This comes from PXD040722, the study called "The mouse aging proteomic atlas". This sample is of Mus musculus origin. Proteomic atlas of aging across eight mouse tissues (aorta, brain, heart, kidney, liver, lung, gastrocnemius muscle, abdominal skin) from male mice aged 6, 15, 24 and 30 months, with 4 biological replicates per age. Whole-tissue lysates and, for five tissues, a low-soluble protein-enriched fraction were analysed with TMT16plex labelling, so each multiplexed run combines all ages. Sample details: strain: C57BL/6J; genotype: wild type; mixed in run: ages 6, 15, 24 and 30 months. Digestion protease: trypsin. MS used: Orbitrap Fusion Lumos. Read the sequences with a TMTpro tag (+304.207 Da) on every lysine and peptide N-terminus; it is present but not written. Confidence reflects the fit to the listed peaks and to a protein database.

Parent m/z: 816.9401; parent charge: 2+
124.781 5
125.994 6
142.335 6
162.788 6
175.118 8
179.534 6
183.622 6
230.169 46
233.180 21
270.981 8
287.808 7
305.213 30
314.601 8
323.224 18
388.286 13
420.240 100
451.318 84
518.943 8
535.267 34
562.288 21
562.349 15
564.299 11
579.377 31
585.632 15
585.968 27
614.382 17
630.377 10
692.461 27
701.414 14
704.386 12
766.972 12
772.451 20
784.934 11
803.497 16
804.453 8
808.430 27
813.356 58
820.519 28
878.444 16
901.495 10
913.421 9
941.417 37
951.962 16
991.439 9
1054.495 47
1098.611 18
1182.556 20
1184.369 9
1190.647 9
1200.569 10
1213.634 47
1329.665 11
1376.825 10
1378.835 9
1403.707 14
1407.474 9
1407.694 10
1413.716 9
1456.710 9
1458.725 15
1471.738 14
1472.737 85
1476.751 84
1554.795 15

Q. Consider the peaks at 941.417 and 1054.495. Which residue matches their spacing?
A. The gap amounts to 113.078; the matching residue is leucine or isoleucine (L/I) at residue mass 113.084.

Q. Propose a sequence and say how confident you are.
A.
* N[+0.9840]DYDQLQK, probability 99%

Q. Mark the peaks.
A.
cleaved tag	305.213
b1	420.240
y1	451.318
b2	535.267
y2-NH3	562.349
y2	579.377
y3	692.461
y4-NH3	803.497
precursor-NH3²⁺	808.430
b4	813.356
y4	820.519
a5	913.421
b5	941.417
b6	1054.495
y6	1098.611
b7	1182.556
y7	1213.634

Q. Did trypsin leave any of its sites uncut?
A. Missed cleavages: none.

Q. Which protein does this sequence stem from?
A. Desmoplakin (Dsp, E9Q557), residues 1149 to 1156.